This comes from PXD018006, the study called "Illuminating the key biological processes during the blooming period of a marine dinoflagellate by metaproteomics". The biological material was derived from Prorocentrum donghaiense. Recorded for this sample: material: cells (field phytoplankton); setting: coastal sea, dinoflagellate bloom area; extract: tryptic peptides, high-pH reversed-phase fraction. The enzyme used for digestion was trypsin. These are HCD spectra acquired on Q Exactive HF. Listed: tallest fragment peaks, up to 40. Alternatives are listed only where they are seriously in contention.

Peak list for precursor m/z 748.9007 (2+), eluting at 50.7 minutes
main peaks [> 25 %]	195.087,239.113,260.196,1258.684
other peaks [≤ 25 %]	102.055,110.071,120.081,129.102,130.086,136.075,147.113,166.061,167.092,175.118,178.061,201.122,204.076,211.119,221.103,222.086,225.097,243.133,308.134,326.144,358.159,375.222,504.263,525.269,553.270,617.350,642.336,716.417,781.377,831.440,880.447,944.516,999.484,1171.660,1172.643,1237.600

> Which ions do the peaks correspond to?
147.113 -> y1; 260.196 -> y2; 375.222 -> y3; 504.263 -> y4; 617.350 -> y5; 716.417 -> y6; 831.440 -> y7; 944.516 -> y8; 1171.660 -> y11; 1258.684 -> y12; 239.113 -> b2; 326.144 -> b3; 553.270 -> b6; 781.377 -> b8; 880.447 -> b9; 1237.600 -> b12; 129.102 -> y1-H2O; 130.086 -> y1-NH3; 221.103 -> b2-H2O; 308.134 -> b3-H2O; 211.119 -> a2; 225.097 -> int HS; 243.133 -> int LE; 358.159 -> int LED; 102.055 -> imm E; 110.071 -> imm H

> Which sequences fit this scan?
THSGGILDVLEDLK
Assignment confidence: 99%

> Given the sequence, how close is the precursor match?
With a calculated m/z of 748.9014, the error comes to -0.9 ppm.

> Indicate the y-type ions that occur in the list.
y1, y2, y3, y4, y5, y6, y7, y8, y11 and y12.